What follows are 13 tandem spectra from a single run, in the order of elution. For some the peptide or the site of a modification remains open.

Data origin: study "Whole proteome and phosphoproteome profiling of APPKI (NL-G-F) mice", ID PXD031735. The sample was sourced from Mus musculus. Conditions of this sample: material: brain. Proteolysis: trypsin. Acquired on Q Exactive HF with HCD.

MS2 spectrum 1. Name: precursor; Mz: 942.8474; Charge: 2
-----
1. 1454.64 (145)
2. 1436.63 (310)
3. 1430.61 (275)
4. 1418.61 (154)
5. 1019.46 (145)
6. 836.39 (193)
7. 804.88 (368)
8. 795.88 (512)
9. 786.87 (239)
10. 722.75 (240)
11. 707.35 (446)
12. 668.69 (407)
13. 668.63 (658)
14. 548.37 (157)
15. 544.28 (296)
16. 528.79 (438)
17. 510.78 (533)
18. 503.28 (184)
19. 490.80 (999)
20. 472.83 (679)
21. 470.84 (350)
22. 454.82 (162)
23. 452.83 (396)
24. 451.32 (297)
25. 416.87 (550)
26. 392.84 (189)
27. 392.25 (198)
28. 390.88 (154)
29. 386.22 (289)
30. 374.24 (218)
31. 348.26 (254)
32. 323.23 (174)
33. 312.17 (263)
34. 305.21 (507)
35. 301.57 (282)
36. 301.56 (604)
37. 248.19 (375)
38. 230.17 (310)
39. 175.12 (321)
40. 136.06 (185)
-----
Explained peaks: y1 175.12, tag ion 305.21, y3-NH3 312.17, y4 386.22, b2-H3PO4 503.28, y6 544.28, y7 707.35, y8 836.39, y11-H3PO4 1019.46
Proposed peptide: [TMTpro]-S[Phospho]ES[Phospho]GGS[Phospho]EYGTGPGR [very likely, 85%]
Theoretical neutral mass: 1883.6702 Da
Bond coverage: 5 of 13
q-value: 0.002
Precursor neutral mass: 1883.680 Da

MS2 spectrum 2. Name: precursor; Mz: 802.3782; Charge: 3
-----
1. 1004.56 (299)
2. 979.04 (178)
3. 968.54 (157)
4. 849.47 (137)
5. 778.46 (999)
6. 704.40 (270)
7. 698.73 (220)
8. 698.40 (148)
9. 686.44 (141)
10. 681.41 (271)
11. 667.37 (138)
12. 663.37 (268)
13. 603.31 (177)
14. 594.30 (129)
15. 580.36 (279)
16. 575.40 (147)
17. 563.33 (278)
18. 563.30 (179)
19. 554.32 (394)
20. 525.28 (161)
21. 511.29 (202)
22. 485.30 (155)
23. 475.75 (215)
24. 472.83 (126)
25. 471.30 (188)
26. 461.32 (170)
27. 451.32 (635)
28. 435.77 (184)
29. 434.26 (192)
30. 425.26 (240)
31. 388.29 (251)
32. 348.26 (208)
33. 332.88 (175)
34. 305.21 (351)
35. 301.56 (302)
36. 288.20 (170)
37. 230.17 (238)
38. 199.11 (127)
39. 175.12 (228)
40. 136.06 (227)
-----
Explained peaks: tag ion 305.21, y1 451.32, b1 461.32, b5-H3PO4(2+) 475.75, b6-H3PO4(2+) 525.28, y2 580.36, y3 681.41, b3-H3PO4 686.44, y4 778.46, y6 1004.56
Proposed peptide: [TMTpro]-RRS[Phospho]PS[Phospho]VSS[Phospho]PEPTEK[TMTpro] [toss-up, 60%]; [TMTpro]-RRS[Phospho]PSVS[Phospho]S[Phospho]PEPTEK[TMTpro] [long shot, 30%]; [TMTpro]-RRS[Phospho]PS[Phospho]VS[Phospho]SPEPTEK[TMTpro] [long shot, 10%]
The doubt is over which residue is modified.
Precursor neutral mass: 2404.113 Da

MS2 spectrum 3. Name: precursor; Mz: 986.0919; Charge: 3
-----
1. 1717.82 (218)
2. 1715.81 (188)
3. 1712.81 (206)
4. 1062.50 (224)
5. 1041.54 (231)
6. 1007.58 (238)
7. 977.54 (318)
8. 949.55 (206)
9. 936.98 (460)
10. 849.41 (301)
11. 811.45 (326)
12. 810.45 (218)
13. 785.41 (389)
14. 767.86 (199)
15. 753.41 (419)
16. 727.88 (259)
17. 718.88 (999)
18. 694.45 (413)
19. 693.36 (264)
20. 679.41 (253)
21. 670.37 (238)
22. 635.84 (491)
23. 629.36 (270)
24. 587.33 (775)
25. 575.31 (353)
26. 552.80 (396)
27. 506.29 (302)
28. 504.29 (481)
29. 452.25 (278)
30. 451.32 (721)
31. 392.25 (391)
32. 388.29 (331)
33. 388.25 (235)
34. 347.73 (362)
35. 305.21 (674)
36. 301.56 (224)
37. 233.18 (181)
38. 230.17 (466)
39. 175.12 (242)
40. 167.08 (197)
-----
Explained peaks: y1 175.12, tag ion 305.21, y3(2+) 347.73, b1 452.25, y6(2+) 504.29, y8-H3PO4(2+) 587.33, b4-CH4SO 629.36, b4 693.36, y3 694.45, b6-H3PO4 849.41, y6 1007.58
Proposed peptide: [TMTpro]-M[Oxidation]GPSSS[Phospho]PIPS[Phospho]PS[Phospho]PS[Phospho]PTDSK[TMTpro]R [toss-up, 55%]; [TMTpro]-M[Oxidation]GPSS[Phospho]SPIPS[Phospho]PS[Phospho]PS[Phospho]PTDSK[TMTpro]R [long shot, 25%]
The doubt is over which residue is modified.
Precursor neutral mass: 2955.254 Da

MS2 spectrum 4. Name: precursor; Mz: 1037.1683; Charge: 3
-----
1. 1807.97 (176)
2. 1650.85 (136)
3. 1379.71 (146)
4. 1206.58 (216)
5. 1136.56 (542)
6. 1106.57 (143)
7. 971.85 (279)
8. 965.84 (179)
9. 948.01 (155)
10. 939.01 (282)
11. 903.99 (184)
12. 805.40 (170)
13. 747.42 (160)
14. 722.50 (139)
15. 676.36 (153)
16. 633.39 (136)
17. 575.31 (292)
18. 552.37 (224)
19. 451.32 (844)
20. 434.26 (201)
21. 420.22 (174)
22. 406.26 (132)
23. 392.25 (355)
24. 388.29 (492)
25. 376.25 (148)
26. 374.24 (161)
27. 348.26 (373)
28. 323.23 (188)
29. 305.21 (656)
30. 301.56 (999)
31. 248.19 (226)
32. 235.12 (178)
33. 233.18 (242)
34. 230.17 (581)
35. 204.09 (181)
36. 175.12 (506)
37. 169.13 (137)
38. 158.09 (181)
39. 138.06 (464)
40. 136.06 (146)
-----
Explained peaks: y1-NH3 158.09, y1 175.12, tag ion 305.21, b1 392.25, y4 420.22, b3-H3PO4 575.31, b4-H3PO4 676.36, b5-H3PO4 805.40, b8-H3PO4 1106.57, y12 1136.56
Proposed peptide: [TMTpro]-SNS[Phospho]TETLSPAK[TMTpro]S[Phospho]PSSSTGSIASSR with an M+2 precursor [toss-up, 60%]; [TMTpro]-SNST[Phospho]ETLSPAK[TMTpro]S[Phospho]PSSSTGSIASSR with an M+2 precursor [long shot, 10%]
The doubt is over which residue is modified.
Precursor neutral mass: 3108.483 Da (M+2 peak)

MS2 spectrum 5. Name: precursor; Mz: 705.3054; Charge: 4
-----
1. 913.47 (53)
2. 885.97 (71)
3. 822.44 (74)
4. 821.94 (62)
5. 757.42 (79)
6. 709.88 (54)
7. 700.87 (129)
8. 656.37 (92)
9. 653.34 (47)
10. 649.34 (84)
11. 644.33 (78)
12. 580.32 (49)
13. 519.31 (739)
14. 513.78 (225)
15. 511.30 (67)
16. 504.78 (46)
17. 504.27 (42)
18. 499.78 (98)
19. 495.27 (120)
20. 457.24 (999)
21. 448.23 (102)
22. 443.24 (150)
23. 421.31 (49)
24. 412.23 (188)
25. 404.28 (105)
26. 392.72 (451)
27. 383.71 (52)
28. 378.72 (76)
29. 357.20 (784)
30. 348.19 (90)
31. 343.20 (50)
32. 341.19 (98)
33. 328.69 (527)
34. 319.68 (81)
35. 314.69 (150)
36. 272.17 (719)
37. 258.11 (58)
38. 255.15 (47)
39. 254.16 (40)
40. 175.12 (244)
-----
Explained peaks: y1 175.12, y2-H2O 254.16, y2-NH3 255.15, internal GAE 258.11, y2 272.17, b3-H2O(2+) 319.68, b3(2+) 328.69, y3-H3PO4 341.19, b4-H2O(2+) 348.19, b4(2+) 357.20, b5-H2O(2+) 383.71, b5(2+) 392.72, b1 404.28, y4-H3PO4 412.23, b6-H2O(2+) 448.23, b6(2+) 457.24, b7-H2O(2+) 504.78, y5-H3PO4 511.30, b7(2+) 513.78, b2 519.31, b3 656.37, b6 913.47
Proposed peptide: [TMTpro]-VDHGAEIITQS[Phospho]PSRS[Phospho]S[Phospho]VAS[Phospho]PR [long shot, 20%]; [TMTpro]-VDHGAEIITQS[Phospho]PS[Phospho]RSS[Phospho]VAS[Phospho]PR [long shot, 15%]; [TMTpro]-VDHGAEIITQS[Phospho]PS[Phospho]RS[Phospho]SVAS[Phospho]PR [long shot, 15%]; [TMTpro]-VDHGAEIIT[Phospho]QS[Phospho]PSRSS[Phospho]VAS[Phospho]PR [long shot, 10%]
The doubt is over which residue is modified.
Precursor neutral mass: 2817.192 Da

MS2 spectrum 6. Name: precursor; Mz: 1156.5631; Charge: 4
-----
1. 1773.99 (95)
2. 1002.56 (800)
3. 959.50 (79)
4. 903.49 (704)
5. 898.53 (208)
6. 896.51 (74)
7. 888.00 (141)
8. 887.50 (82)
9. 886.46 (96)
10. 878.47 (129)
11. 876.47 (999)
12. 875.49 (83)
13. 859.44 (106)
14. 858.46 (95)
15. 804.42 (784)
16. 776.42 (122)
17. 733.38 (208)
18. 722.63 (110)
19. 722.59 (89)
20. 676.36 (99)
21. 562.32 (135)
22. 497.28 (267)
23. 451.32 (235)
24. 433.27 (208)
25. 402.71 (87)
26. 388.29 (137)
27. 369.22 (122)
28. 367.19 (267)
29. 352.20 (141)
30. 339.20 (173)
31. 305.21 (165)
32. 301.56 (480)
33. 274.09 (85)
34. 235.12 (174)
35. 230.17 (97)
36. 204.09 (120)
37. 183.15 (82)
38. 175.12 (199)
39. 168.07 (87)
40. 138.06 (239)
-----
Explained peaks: y1 175.12, internal PH 235.12, tag ion 305.21, internal PLQ 339.20, y3-NH3 352.20, y3 369.22, b1 433.27, y5 497.28, b2 562.32, b3 676.36, b4 733.38, a5 776.42, b5 804.42, y9-NH3 859.44, a6 875.49, y9 876.47, b6-NH3 886.46, y15-H3PO4(2+) 887.50, y15-H3PO4(2+) iso1 888.00, b6 903.49, y10-H3PO4 959.50, b7 1002.56, y15-H3PO4 1773.99
Proposed peptide: [TMTpro]-QENGAVVPLQAGDGEEGPAPQPHS[Phospho]PPSTK[TMTpro]T[Phospho]PPANGAPPR with an M+2 precursor [toss-up, 60%]; [TMTpro]-QENGAVVPLQAGDGEEGPAPQPHS[Phospho]PPS[Phospho]TK[TMTpro]TPPANGAPPR with an M+2 precursor [long shot, 10%]; [TMTpro]-QENGAVVPLQAGDGEEGPAPQ[Deamidated]PHS[Phospho]PPS[Phospho]TK[TMTpro]TPPANGAPPR with an M+1 precursor [long shot, 5%]; [TMTpro]-QENGAVVPLQ[Deamidated]AGDGEEGPAPQPHS[Phospho]PPS[Phospho]TK[TMTpro]TPPANGAPPR with an M+1 precursor [long shot, 5%]
Precursor neutral mass: 4622.223 Da (M+2 peak)

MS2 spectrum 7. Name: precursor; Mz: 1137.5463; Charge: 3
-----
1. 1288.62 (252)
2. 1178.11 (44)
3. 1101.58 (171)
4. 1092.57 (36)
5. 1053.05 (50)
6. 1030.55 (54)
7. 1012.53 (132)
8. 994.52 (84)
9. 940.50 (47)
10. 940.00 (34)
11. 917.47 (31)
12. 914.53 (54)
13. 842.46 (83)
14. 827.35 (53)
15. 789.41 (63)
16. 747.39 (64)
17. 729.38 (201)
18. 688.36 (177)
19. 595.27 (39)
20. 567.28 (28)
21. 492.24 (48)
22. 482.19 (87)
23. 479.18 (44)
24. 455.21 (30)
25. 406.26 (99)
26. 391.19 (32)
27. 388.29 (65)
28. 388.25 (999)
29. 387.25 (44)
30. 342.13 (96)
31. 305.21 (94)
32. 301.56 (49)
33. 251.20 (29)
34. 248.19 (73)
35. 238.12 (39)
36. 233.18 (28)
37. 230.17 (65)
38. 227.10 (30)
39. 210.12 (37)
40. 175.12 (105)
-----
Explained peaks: y1 175.12, internal PE 227.10, tag ion 305.21, internal PED 342.13, y3 391.19, b1 406.26, internal PEDI 455.21, y4 492.24, y6 688.36, b4-H2O 729.38, b4 747.39, y7 789.41, b5-H2O 842.46, internal PPEGTK[TMTpro] 914.53, y14(2+) 940.00, y14(2+) iso1 940.50, y16(2+) 1053.05, y17-H2O(2+) 1092.57, y17(2+) 1101.58, y11 1288.62
Proposed peptide: [TMTpro]-TPEDIS[Phospho]T[Phospho]PPEGTK[TMTpro]PC[Carbamidomethyl]LQ[Deamidated]TPVTSER with an M+1 precursor [toss-up, 55%]; [TMTpro]-T[Phospho]PEDIST[Phospho]PPEGTK[TMTpro]PC[Carbamidomethyl]LQTPVTSER with an M+2 precursor [long shot, 20%]; [TMTpro]-T[Phospho]PEDIS[Phospho]TPPEGTK[TMTpro]PC[Carbamidomethyl]LQTPVTSER with an M+2 precursor [long shot, 5%]
Precursor neutral mass: 3409.617 Da (M+1 peak)

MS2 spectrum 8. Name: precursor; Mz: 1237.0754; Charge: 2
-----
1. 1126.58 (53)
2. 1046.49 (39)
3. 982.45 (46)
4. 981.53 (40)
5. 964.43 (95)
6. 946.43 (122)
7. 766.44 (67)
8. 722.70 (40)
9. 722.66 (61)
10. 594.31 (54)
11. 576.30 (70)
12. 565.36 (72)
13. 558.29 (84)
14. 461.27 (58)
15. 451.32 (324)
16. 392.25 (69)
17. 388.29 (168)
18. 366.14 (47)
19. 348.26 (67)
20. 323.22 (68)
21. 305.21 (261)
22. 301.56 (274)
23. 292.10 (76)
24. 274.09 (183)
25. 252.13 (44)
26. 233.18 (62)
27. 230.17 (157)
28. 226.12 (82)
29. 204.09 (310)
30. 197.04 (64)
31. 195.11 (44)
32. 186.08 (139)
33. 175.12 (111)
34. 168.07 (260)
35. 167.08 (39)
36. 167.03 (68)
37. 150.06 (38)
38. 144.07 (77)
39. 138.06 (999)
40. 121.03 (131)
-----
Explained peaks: tag ion 305.21, b1 392.25, y1 451.32, b2-H2O 461.27, y2 565.36, b3-H2O 576.30, b3 594.31, y4 766.44, b6-H2O 964.43, y7 981.53, b6 982.45
Proposed peptide: [TMTpro]-SSDSWDVWGS[Phospho]GSASNNK[TMTpro] with an M+1 precursor [likely, 75%]; [TMTpro]-SSDS[Phospho]WDVWGSGSASNNK[TMTpro] with an M+1 precursor [long shot, 10%]
The doubt is over which residue is modified.
Precursor neutral mass: 2472.136 Da (M+1 peak)

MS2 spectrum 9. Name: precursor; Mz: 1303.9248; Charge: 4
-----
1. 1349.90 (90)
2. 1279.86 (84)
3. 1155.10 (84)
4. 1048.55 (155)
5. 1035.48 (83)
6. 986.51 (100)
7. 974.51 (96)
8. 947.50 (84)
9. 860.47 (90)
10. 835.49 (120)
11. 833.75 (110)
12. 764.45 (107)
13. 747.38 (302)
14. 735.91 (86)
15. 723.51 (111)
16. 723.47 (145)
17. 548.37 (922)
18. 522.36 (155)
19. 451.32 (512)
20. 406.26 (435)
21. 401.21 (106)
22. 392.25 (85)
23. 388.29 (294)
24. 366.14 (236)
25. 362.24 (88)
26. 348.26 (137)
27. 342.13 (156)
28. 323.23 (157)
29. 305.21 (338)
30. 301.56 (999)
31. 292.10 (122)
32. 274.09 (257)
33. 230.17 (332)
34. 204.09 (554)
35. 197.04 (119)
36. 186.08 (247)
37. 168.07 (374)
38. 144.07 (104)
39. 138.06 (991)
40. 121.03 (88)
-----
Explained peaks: tag ion 305.21, internal PED 342.13, b1 406.26, y1 451.32, y2 548.37, b4 747.38, y4 764.45, y5 835.49, b5 860.47, b6 947.50, b7 1048.55
Proposed peptide: [TMTpro]-TPEDISTPPEGTK[TMTpro]PC[Carbamidomethyl]LQTPVTSERGS[Phospho]PIVQEPEEASEPK[TMTpro] with an M+2 precursor [long shot, 25%]; [TMTpro]-TPEDISTPPEGTK[TMTpro]PC[Carbamidomethyl]LQT[Phospho]PVTSERGSPIVQEPEEASEPK[TMTpro] with an M+2 precursor [long shot, 15%]; [TMTpro]-TPEDISTPPEGTK[TMTpro]PC[Carbamidomethyl]LQTPVTS[Phospho]ERGSPIVQEPEEASEPK[TMTpro] with an M+2 precursor [long shot, 5%]
The doubt is over which residue is modified.
Precursor neutral mass: 5211.670 Da (M+2 peak)

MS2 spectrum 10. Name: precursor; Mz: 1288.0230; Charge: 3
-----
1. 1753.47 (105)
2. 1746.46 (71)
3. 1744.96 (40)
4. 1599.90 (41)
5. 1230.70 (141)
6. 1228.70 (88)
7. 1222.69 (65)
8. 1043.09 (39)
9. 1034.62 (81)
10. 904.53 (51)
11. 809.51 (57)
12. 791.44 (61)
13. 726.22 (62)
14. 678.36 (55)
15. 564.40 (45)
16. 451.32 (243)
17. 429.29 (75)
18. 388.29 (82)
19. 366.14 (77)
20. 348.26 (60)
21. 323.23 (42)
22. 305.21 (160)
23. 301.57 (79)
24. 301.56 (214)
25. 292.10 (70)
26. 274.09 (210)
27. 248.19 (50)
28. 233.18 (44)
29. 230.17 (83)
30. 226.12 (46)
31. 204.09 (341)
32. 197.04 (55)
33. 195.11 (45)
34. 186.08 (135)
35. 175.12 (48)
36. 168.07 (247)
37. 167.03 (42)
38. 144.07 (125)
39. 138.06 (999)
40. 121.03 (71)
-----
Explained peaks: tag ion 305.21, y1 451.32, y2 564.40, b3 678.36, b4 791.44, y5 809.51, b5 904.53, y7 1034.62, b8-H3PO4 1230.70
Proposed peptide: [TMTpro]-MNQLLSRT[Phospho]PALS[Phospho]PQRPLTTQQPQSGTLK[TMTpro] with an M+2 precursor [long shot, 35%]; [TMTpro]-MNQLLS[Phospho]RTPALS[Phospho]PQRPLTTQQPQSGTLK[TMTpro] with an M+2 precursor [long shot, 10%]; [TMTpro]-MNQLLSRT[Phospho]PALSPQRPLTT[Phospho]QQPQSGTLK[TMTpro] with an M+2 precursor [long shot, 10%]; [TMTpro]-MNQLLSRT[Phospho]PALSPQRPLT[Phospho]TQQPQSGTLK[TMTpro] with an M+2 precursor [long shot, 10%]
The doubt is over which residue is modified.
Precursor neutral mass: 3861.047 Da (M+2 peak)

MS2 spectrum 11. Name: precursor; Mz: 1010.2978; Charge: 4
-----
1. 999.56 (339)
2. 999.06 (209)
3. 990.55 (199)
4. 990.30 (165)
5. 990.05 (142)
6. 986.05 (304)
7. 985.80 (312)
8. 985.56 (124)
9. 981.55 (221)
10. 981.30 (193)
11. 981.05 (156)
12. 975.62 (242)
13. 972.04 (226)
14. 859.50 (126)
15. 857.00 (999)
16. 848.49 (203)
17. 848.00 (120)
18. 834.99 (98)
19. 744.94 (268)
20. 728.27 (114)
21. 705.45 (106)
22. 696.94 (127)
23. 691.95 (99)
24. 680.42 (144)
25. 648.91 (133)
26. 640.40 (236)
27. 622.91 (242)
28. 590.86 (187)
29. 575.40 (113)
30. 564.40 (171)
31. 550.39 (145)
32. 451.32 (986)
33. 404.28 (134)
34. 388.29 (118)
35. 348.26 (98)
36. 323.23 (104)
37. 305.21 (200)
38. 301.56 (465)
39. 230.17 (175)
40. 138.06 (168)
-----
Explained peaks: tag ion 305.21, y1 451.32, y2 564.40, b8-NH3(2+) 590.86, y8(2+) 622.91, b9-NH3(2+) 640.40, b9(2+) 648.91, y9(2+) 680.42, b10-NH3(2+) 696.94, b10(2+) 705.45, y10(2+) 744.94, b13-H2O(2+) 848.00, b13-NH3(2+) 848.49, b13(2+) 857.00, y14(2+) 972.04, y6 975.62, parent-H3PO4(4+) 985.56, parent-H3PO4(4+) iso1 985.80, parent-H3PO4(4+) iso2 986.05, b16-H3PO4(2+) 999.06, b16-H3PO4(2+) iso1 999.56
Proposed peptide: [TMTpro]-RRPTPATLVLTSDQSS[Phospho]PEIDEDRIPNSLLK[TMTpro] with an M+1 precursor [likely, 80%]
Precursor neutral mass: 4037.162 Da (M+1 peak)

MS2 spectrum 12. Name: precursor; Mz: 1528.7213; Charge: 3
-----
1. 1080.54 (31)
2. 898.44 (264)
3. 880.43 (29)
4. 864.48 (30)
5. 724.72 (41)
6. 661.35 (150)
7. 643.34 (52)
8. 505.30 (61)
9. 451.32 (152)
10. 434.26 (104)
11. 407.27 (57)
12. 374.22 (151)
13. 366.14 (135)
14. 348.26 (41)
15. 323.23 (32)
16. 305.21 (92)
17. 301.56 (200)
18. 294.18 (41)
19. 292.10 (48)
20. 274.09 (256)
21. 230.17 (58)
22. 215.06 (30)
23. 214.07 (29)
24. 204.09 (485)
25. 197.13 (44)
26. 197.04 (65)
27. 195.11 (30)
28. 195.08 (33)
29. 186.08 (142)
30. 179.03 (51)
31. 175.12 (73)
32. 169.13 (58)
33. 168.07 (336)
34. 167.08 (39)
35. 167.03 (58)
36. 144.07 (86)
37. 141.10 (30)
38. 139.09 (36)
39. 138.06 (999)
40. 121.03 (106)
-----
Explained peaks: y1 175.12, tag ion 305.21, y4 374.22, b1 434.26, b2 505.30, b4-H3PO4 661.35, y17-H3PO4(2+) 864.48, y9-H2O 880.43, y9 898.44, y11-H3PO4 1080.54
Proposed peptide: [TMTpro]-EASS[Phospho]PPTHIQLQ[Deamidated]EEM[Oxidation]EPVEGPAPPVLIQLS[Phospho]PPNTDAGAR [long shot, 15%]; [TMTpro]-EASS[Phospho]PPTHIQLQEEM[Oxidation]EPVEGPAPPVLIQLS[Phospho]PPNTDAGAR with an M+1 precursor [long shot, 15%]; [TMTpro]-EASS[Phospho]PPTHIQ[Deamidated]LQEEM[Oxidation]EPVEGPAPPVLIQLS[Phospho]PPNTDAGAR [long shot, 15%]; [TMTpro]-EASS[Phospho]PPTHIQLQEEM[Oxidation]EPVEGPAPPVLIQ[Deamidated]LS[Phospho]PPNTDAGAR [long shot, 5%]
The extra dalton could be deamidation or an isotope peak.
Precursor neutral mass: 4583.142 Da

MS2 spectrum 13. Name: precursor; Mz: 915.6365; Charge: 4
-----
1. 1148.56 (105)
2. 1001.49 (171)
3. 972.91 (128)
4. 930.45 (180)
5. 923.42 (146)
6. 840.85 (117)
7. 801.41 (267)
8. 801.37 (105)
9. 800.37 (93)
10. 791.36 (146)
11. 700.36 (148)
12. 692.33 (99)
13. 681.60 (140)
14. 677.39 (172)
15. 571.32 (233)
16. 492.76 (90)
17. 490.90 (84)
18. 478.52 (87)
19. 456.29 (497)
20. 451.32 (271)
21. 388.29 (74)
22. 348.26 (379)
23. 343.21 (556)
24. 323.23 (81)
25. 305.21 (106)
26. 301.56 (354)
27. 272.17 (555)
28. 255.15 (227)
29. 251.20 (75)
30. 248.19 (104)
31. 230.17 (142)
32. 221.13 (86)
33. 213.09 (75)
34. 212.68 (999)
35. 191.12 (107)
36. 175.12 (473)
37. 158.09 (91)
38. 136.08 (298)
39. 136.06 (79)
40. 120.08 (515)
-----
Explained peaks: F immonium 120.08, Y immonium 136.08, y1-NH3 158.09, y1 175.12, y2-NH3 255.15, y2 272.17, tag ion 305.21, y3 343.21, y4 456.29, b6-H3PO4(2+) 492.76, y5 571.32, b3 677.39, y6 700.36, y14-NH3(2+) 791.36, y7 801.41, y16-NH3(2+) 923.42, y8 930.45, y9 1001.49, y10 1148.56
Proposed peptide: [TMTpro]-RTDS[Phospho]THSSNES[Phospho]EYTFSSEFAETEDIAPR with an M+2 precursor [long shot, 10%]; [TMTpro]-RTDS[Phospho]THSS[Phospho]NESEYTFSSEFAETEDIAPR with an M+2 precursor [long shot, 5%]; [TMTpro]-RTDS[Phospho]THS[Phospho]SNESEYTFSSEFAETEDIAPR with an M+2 precursor [long shot, 5%]; [TMTpro]-RTDST[Phospho]HSSNES[Phospho]EYTFSSEFAETEDIAPR with an M+2 precursor [long shot, 5%]
The doubt is over which residue is modified.
Precursor neutral mass: 3658.517 Da (M+2 peak)